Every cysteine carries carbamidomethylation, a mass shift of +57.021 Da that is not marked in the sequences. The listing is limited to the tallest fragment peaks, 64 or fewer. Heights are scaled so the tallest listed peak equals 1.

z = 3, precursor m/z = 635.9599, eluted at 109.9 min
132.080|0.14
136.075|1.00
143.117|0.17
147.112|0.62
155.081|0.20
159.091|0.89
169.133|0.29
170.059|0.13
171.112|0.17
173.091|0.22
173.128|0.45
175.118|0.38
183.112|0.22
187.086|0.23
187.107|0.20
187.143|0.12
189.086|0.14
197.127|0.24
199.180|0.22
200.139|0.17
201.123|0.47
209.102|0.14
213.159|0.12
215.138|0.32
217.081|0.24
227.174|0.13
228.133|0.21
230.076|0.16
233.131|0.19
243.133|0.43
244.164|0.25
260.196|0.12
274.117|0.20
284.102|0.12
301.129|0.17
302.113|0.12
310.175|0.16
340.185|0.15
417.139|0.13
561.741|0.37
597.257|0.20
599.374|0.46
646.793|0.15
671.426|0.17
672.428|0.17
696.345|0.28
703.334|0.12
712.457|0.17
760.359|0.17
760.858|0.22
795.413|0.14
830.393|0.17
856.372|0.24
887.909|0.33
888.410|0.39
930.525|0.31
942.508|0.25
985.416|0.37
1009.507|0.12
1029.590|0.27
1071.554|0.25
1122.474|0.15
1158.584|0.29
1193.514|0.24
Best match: EAWNLVAHECPNYFR
ID confidence: 99%
Modifications: only the fixed ones
Elemental formula: C86H120N24O24S
Monoisotopic mass: 1904.8628 Da
Error: -2.6 ppm
Intensity explained: 31%
Backbone bonds with an ion: 9 of 14
Protein match: Aldo-keto reductase family 7, member A3 (aflatoxin aldehyde reductase) (AKR7L, A0A671VY32)
Residues: 344-358
Taxon: Sparus aurata
Residues the ladder does not order: E1-W3, P11-F14
Ions assigned: [(136.075, "immonium Y"), (159.091, "immonium W"), (173.091, "a2"), (175.118, "y1"), (561.741, "y8²⁺"), (597.257, "y9²⁺"), (646.793, "y10²⁺"), (696.345, "y5"), (703.334, "y11²⁺"), (760.359, "y12²⁺"), (760.858, "y12²⁺ iso1"), (856.372, "y6"), (985.416, "y7"), (1122.474, "y8"), (1193.514, "y9")]

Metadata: Derived from Sparus aurata. Sample details: material: skin mucus; treatment: hypoxia. The enzyme used for digestion was trypsin. The mass spectrometer was Q Exactive.